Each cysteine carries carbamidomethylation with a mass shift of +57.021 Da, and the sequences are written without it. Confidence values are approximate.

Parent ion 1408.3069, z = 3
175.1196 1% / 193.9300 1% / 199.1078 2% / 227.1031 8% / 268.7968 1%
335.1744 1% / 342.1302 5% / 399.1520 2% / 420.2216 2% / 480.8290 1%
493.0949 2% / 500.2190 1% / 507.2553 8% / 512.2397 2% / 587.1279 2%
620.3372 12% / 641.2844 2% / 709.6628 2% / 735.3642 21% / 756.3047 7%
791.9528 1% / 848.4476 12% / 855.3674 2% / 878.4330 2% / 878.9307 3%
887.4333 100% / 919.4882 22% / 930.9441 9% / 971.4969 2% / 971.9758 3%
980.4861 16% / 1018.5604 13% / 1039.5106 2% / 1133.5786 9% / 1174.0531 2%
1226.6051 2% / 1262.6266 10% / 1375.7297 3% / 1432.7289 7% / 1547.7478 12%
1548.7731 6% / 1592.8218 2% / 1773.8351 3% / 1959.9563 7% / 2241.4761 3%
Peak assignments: 919.4882 is y9, 735.3642 is y7, 1018.5604 is y10, 848.4476 is y8, 620.3372 is y6, 1262.6266 is y12, 1133.5786 is y11, 507.2553 is y5, 1432.7289 is y14, 878.9307 is y17-NH3++ isotope, 1375.7297 is y13, 878.4330 is y17-NH3++, 420.2216 is y4, 175.1196 is y1
Candidate: [+43.0058]-SDHFKEGSSQSESGSQRGSDKVSPENGLEDVAIDLSSSAR
Est. probability: 0.90
PTMs: carbamylation on the N-terminus | Chemical formula: C170H272N54O72 | Calculated monoisotopic mass: 4221.9283 Da | Mass error: -7.0 ppm | Protein match: Visual system homeobox 1 (VSX1, Q9NZR4) | Residues: 294-333 | Protein's organism: Homo sapiens | Residues whose order the peaks leave open: S1-N26, S37-A39

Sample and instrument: Sample source (organism): Homo sapiens. The fragmentation method was HCD.